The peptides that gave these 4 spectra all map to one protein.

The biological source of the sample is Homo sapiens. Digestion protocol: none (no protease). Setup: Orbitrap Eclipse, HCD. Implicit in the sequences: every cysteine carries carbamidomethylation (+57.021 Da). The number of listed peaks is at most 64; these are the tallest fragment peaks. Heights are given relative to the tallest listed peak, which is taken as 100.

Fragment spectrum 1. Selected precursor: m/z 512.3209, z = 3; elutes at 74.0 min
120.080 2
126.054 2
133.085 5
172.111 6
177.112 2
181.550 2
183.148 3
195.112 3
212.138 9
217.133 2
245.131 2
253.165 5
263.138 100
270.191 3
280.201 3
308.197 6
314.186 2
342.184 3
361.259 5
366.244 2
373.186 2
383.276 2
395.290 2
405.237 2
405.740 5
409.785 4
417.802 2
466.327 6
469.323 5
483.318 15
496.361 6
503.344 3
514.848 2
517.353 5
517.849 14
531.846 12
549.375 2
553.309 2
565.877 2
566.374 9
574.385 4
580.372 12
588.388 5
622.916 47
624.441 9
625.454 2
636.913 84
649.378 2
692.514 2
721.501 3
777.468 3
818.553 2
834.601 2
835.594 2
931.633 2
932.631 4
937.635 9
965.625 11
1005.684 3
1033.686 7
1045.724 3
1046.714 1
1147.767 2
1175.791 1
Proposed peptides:
- IRILKPPFPPIPF | secure, 99%
Explained peaks: 263.138 = y2, 270.191 = b2, 383.276 = b3, 496.361 = b4, 721.501 = b6, 361.259 = b6 2+, 818.553 = b7, 409.785 = b7 2+, 965.625 = b8, 483.318 = b8 2+, 531.846 = b9 2+, 580.372 = b10 2+, 636.913 = b11 2+, 253.165 = b2-NH3, 366.244 = b3-NH3, 937.635 = a8, 195.112 = internal PP, 308.197 = internal PPI, 342.184 = internal PPF, 120.080 = imm(F)

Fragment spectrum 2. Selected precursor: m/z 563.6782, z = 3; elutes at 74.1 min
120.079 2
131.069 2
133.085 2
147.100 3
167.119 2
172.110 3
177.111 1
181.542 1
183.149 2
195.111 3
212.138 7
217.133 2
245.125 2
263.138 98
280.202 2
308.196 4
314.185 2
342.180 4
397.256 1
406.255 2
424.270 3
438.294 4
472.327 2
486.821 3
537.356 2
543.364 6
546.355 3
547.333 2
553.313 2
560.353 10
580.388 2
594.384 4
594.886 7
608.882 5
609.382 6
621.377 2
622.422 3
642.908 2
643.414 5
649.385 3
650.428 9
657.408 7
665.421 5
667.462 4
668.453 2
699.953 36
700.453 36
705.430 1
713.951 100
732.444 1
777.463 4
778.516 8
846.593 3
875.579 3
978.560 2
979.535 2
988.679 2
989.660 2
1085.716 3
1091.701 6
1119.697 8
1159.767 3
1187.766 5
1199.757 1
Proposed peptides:
- GPIRILKPPFPPIPF | secure, 99%
Explained peaks: 263.138 = y2, 424.270 = b4, 537.356 = b5, 650.428 = b6, 875.579 = b8, 438.294 = b8 2+, 486.821 = b9 2+, 1119.697 = b10, 560.353 = b10 2+, 608.882 = b11 2+, 657.408 = b12 2+, 713.951 = b13 2+, 406.255 = b4-H2O, 705.430 = b13-NH3 2+, 1091.701 = a10, 167.119 = internal PP-CO, 195.111 = internal PP, 308.196 = internal PPI, 342.180 = internal PPF, 120.079 = imm(F), 609.382 = b11 2+ iso1

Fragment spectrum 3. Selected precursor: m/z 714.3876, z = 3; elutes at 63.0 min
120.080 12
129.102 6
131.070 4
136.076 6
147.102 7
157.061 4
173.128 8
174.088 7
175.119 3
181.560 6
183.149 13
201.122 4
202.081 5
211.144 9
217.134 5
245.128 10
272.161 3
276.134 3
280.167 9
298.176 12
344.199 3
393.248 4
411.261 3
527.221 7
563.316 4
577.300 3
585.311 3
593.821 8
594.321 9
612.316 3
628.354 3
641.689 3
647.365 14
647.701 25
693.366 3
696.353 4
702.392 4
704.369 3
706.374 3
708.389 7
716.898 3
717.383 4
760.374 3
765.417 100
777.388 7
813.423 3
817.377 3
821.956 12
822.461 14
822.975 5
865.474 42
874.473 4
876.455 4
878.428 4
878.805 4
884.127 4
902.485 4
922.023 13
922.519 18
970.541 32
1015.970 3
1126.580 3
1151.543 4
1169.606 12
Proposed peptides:
- NSPLSLPFVPGRVPPSSFSR | secure, 99%
Explained peaks: 175.119 = y1, 777.388 = y7, 876.455 = y8, 593.821 = y11 2+, 716.898 = y13 2+, 765.417 = y14 2+, 821.956 = y15 2+, 865.474 = y16 2+, 922.023 = y17 2+, 970.541 = y18 2+, 647.365 = y18 3+, 202.081 = b2, 245.128 = y2-NH3, 1169.606 = y11-NH3, 585.311 = y11-NH3 2+, 594.321 = b6-H2O, 174.088 = a2, 708.389 = prec-H2O 3+, 173.128 = internal LS-CO, 183.149 = internal PL-CO, 201.122 = internal LS, 211.144 = internal PL, 280.167 = internal SPL-H2O, 298.176 = internal SPL, 344.199 = internal PFV, 411.261 = internal PLSL, 120.080 = imm(F), 647.701 = y18 3+ iso1, 822.461 = y15 2+ iso1, 922.519 = y17 2+ iso1

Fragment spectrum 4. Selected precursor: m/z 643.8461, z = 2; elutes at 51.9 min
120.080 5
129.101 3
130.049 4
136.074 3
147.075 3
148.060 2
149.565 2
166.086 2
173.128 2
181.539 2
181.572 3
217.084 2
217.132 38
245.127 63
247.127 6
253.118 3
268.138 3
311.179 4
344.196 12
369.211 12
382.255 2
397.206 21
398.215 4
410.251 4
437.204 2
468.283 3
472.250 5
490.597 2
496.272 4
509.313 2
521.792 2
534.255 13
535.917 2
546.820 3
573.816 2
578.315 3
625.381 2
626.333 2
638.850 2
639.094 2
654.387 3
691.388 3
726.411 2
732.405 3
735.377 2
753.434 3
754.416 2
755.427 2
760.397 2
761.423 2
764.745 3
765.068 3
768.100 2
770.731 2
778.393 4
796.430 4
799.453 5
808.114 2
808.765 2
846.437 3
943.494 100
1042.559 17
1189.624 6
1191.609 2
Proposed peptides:
- PFVPGRVPPSSF | secure, 99%
Explained peaks: 166.086 = y1, 253.118 = y2, 437.204 = y4, 534.255 = y5, 846.437 = y8, 943.494 = y9, 472.250 = y9 2+, 1042.559 = y10, 521.792 = y10 2+, 1189.624 = y11, 245.127 = b2, 344.196 = b3, 753.434 = b7, 217.132 = a2, 311.179 = internal PGR, 410.251 = internal VPGR, 120.080 = imm(F)

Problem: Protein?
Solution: Opiorphin prepropeptide (OPRPN, Q99935).

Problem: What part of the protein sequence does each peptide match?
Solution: NSPLSLPFVPGRVPPSSFSR (58-77), PFVPGRVPPSSF (64-75), GPIRILKPPFPPIPF (115-129), IRILKPPFPPIPF (117-129).

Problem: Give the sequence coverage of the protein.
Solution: Coverage = 35/248 residues = 14%.